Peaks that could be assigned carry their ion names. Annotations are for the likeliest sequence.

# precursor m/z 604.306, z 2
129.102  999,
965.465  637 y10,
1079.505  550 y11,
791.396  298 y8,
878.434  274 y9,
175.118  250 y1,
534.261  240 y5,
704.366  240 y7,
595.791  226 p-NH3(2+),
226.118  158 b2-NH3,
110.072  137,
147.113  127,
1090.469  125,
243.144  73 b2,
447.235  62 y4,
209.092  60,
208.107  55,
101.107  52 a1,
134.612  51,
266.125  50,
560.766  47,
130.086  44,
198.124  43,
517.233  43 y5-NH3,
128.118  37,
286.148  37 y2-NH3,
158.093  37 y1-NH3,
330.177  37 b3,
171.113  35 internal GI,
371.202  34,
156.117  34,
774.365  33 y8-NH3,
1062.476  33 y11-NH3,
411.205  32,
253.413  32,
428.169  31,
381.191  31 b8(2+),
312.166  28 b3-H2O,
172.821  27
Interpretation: KNSSSGISGSQR [secure, 99%]
Intensity explained: 63%; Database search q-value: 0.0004; Species: Homo sapiens; Neutral mass: 1206.597 Da; Order not fixed by the main ion series: G6-I7, G9-Q11

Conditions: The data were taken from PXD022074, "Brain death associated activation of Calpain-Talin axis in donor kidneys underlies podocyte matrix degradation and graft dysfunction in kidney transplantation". The sample comes from Homo sapiens. Conditions of this sample: run type: fraction series; material: kidney cortex biopsy, pooled; fraction: gel slice 16. Protein cleavage by trypsin. MS instrument: Q Exactive HF.